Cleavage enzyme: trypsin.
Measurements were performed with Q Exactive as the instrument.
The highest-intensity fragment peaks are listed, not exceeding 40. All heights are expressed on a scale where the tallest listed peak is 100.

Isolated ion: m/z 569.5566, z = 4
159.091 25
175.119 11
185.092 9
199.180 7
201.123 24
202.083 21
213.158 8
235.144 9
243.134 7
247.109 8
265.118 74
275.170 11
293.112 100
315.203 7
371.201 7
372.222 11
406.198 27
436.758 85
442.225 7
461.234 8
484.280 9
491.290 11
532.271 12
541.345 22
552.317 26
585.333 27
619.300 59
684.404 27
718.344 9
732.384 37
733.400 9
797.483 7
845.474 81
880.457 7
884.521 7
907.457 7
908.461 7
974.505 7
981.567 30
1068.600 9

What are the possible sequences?
SNSDLHLLNNVSPSIVTLHSK
Match confidence: 99%

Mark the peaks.
371.201 → y3
484.280 → y4
585.333 → y5
684.404 → y6
797.483 → y7
884.521 → y8
981.567 → y9
491.290 → y9^2
1068.600 → y10
202.083 → b2
880.457 → b8

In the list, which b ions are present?
b2 and b8.